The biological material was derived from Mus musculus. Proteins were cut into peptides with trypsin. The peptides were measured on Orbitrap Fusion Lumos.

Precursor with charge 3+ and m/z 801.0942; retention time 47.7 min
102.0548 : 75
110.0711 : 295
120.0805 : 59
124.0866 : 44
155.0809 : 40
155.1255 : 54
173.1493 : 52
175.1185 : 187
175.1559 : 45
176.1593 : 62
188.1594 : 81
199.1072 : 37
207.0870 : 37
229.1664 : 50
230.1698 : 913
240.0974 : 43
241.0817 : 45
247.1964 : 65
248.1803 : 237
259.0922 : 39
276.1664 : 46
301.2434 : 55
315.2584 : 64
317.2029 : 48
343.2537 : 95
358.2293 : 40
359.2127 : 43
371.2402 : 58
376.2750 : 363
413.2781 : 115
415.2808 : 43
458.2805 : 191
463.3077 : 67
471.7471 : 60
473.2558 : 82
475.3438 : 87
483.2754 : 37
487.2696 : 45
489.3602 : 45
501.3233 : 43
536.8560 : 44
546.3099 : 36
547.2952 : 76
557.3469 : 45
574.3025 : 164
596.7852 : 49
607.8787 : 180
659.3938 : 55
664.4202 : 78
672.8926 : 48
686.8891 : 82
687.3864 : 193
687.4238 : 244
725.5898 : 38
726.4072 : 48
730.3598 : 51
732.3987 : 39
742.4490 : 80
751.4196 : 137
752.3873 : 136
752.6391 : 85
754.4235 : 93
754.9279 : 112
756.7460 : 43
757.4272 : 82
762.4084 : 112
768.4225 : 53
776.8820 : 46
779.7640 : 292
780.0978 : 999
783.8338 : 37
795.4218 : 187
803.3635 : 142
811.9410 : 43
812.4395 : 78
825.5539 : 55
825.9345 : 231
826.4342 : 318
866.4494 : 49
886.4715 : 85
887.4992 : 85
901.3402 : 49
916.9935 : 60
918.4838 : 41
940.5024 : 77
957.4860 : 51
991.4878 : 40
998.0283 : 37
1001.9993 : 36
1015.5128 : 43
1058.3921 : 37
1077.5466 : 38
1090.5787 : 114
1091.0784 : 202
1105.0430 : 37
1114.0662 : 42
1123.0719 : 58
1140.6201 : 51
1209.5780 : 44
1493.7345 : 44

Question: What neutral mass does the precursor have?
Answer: 2400.261 Da, found by subtracting 1.00728 from the m/z and multiplying the difference by 3.

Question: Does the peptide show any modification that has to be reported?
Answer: Yes. Mods: a TMT 6/10/11-plex tag on the N-terminus, a TMT 6/10/11-plex tag on K8, oxidation on M11 and a TMT 6/10/11-plex tag on K14.

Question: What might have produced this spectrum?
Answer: (tmt)-IDVAEEEK(tmt)YDM(ox)EVK(tmt) (99%)

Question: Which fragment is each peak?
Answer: 376.2750 [y1]; 475.3438 [y2]; 751.4196 [y4]; 866.4494 [y5]; 343.2537 [b1]; 458.2805 [b2]; 557.3469 [b3]; 757.4272 [b5]; 886.4715 [b6]; 1015.5128 [b7]; 686.8891 [b8(2+)]; 768.4225 [b9(2+)]; 825.9345 [b10(2+)]; 687.4238 [y4-CH4SO]; 315.2584 [a1]; 779.7640 [precursor-CH4SO(3+)]; 795.4218 [precursor-NH3(3+)]; 102.0548 [imm. E]; 230.1698 [whole tag]; 826.4342 [b10(2+) isotope]

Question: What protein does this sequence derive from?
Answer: Troponin I, fast skeletal muscle (Tnni2, P13412), residues 72 to 85.

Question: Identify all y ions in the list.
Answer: y1, y2, y4 and y5.

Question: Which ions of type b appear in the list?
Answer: b1, b2, b3, b5, b6, b7, b8, b9 and b10.